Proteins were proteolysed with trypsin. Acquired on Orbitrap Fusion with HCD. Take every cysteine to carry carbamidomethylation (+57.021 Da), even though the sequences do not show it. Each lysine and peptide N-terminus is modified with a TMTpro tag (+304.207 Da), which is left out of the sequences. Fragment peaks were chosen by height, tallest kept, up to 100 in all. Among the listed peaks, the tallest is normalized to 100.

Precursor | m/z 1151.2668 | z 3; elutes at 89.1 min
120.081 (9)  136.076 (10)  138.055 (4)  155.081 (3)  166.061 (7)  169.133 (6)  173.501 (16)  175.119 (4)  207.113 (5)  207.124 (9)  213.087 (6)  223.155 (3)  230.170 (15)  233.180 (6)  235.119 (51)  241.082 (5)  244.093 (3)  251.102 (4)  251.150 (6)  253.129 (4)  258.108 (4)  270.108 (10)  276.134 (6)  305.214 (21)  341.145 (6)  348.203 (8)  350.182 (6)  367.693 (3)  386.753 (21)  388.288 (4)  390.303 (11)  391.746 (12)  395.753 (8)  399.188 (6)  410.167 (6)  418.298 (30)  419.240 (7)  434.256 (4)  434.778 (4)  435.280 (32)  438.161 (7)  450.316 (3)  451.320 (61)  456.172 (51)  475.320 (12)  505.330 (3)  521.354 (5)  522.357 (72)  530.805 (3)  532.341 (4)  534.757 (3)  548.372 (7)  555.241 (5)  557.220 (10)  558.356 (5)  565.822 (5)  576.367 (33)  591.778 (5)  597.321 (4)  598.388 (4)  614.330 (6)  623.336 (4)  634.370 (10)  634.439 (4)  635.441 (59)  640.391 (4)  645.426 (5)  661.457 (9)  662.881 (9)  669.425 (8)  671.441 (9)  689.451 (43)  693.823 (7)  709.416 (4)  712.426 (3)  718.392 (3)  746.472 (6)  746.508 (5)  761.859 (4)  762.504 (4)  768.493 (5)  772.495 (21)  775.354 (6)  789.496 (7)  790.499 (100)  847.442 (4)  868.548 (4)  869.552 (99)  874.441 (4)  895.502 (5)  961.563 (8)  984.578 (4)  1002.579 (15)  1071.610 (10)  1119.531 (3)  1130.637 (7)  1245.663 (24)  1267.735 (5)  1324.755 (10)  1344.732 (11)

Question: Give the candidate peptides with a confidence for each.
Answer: LGTITPDGADVYSFQEEGPVSDPHLAK
Confidence: 0.99

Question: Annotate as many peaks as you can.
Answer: 120.081 (imm. F); 136.076 (imm. Y); 155.081 (internal GP); 207.124 (internal PH-CO); 213.087 (internal PD); 223.155 (internal HL-CO); 235.119 (internal PH); 244.093 (internal DGA); 251.102 (internal YS); 251.150 (internal HL); 258.108 (internal QE); 270.108 (internal PDG); 276.134 (internal FQ); 305.214 (cleaved tag); 341.145 (internal PDGA); 348.203 (internal PHL); 386.753 (y4^2+); 390.303 (a1); 399.188 (internal PVSD); 418.298 (b1); 419.240 (internal PHLA); 435.280 (y5^2+); 451.320 (y1); 456.172 (internal PDGAD); 475.320 (b2); 505.330 (y2-NH3); 522.357 (y2); 548.372 (a3); 555.241 (internal PDGADV); 558.356 (b3-H2O); 576.367 (b3); 634.370 (y9^2+); 635.441 (y3); 661.457 (a4); 662.881 (y10^2+); 671.441 (b4-H2O); 689.451 (b4); 718.392 (y11-H2O^2+); 762.504 (a5); 772.495 (y4); 790.499 (b5); 847.442 (y13-NH3^2+); 869.552 (y5); 984.578 (y6); 1002.579 (b7); 1071.610 (y7); 1130.637 (b9); 1245.663 (b10); 1267.735 (y9); 1324.755 (y10); 1344.732 (b11)

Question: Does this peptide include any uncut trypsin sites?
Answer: Missed cleavages: none.

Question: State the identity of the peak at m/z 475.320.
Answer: Ion b2 is the peak at m/z 475.320: the first 2 residues (LG), charge 1+.

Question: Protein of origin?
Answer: Ubiquitin carboxyl-terminal hydrolase (Usp13, A0ABK0M4U5), residues 258 to 284.

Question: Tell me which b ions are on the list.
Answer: b1, b2, b3, b4, b5, b7, b9, b10 and b11.